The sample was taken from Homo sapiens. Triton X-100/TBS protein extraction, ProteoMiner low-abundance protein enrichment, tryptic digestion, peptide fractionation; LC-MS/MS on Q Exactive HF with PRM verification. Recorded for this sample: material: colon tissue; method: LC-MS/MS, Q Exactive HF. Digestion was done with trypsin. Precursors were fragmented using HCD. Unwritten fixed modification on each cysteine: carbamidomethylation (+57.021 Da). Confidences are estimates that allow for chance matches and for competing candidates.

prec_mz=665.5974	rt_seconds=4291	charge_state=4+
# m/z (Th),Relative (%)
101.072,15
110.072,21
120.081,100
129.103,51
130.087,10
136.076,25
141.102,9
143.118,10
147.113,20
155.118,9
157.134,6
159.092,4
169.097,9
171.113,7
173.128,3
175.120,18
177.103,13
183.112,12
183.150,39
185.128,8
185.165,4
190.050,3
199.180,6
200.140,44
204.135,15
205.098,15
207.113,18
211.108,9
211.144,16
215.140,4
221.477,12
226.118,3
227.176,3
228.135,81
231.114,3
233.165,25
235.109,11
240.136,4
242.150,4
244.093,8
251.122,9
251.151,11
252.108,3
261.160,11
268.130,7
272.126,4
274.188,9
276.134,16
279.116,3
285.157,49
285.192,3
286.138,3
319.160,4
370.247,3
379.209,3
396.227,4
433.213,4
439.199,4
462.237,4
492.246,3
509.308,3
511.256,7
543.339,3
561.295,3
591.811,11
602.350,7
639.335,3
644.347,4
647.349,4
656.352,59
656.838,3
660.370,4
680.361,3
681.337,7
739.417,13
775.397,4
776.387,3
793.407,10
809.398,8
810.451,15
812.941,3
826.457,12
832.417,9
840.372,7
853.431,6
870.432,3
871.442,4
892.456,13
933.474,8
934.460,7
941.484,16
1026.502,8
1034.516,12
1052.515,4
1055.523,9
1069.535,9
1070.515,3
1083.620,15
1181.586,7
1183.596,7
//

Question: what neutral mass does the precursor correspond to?
2658.360 Da, obtained as 4 × (m/z − 1.00728).

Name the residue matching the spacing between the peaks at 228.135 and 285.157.
They sit 57.022 apart, and that matches glycine (G) (residue mass 57.021).

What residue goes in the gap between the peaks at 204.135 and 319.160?
Measured gap 115.025 versus residue mass 115.027: a match to aspartate (D).

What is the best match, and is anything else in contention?
NLGIPLGQDAEEKIFTTGDVNKDGK [almost certain, 99%]

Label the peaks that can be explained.
147.113 (y1 +K), 204.135 (y2 +G), 319.160 (y3 +D), 561.295 (y5 +NK), 660.370 (y6 +V), 775.397 (y7 +D), 832.417 (y8 +G), 933.474 (y9 +T), 1034.516 (y10 +T), 1181.586 (y11 +F), 1026.502 (y19++), 228.135 (b2 +NL), 285.157 (b3 +G), 129.103 (y1-H2O), 130.087 (y1-NH3), 211.108 (b2-NH3), 268.130 (b3-NH3), 200.140 (a2), 272.126 (GDV internal), 396.227 (PLGQ internal), 511.256 (PLGQD internal), 101.072 (Q immonium), 120.081 (F immonium)

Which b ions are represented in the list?
b2 and b3.

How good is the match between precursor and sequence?
Calculated m/z: 665.5948; error: +3.9 ppm.

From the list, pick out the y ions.
y1, y2, y3, y5, y6, y7, y8, y9, y10, y11 and y19.